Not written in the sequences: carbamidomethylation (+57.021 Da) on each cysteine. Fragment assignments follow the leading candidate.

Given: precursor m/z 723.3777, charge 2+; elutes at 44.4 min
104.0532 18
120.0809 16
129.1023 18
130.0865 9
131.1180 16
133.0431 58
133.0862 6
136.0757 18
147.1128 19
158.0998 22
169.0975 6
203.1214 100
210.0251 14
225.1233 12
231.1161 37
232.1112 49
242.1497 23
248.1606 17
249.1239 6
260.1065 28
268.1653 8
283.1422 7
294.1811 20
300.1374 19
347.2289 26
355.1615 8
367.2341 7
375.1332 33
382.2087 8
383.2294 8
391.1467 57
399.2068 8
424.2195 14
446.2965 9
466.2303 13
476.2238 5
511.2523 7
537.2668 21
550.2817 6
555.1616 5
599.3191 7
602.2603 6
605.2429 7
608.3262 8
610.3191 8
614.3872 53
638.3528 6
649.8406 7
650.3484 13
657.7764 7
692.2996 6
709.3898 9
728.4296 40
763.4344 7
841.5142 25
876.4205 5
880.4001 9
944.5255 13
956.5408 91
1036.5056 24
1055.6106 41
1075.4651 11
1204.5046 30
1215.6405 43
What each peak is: 147.11 -> y1 +K, 248.16 -> y2 +T, 347.23 -> y3 +V, 446.30 -> y4 +V, 614.39 -> y6 +PA, 728.43 -> y7 +N, 841.51 -> y8 +I, 956.54 -> y9 +D, 1055.61 -> y10 +V, 1215.64 -> y11 +C, 608.33 -> y11^2, 231.12 -> b2 +MV, 391.15 -> b3 +C, 605.24 -> b5 +VD, 129.10 -> y1-H2O, 130.09 -> y1-NH3, 599.32 -> y11-H2O^2, 203.12 -> a2, 169.10 -> internal-PA, 232.11 -> internal-VC-CO, 260.11 -> internal-VC, 268.17 -> internal-PAV, 283.14 -> internal-NPA, 367.23 -> internal-PAVV, 375.13 -> internal-CVD, 382.21 -> internal-NPAV, 104.05 -> immonium M, 133.04 -> immonium C(cam)
Suggested sequence: MVCVDINPAVVTK
Match confidence: firm, 99%
Precursor mass error: -0.7 ppm
Explained intensity: 66%
Protein: Bifunctional arginine dihydrolase/ornithine cyclodeaminase ArgZ (argZ, P74535)
Location: 653-665
Organism: Synechocystis sp.

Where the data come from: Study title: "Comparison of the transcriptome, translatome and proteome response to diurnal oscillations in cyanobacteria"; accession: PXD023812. The sample comes from Synechocystis sp. PCC 6803 substr. GT-I. The sample: strain: PCC 6803 substrain GT-I; material: cells; medium: BG-11; setting: turbidostat photobioreactor, artificial day-night light regime, 7% CO2. Proteolysis: trypsin. Peptides were fragmented with HCD and the spectra were recorded on Q Exactive HF.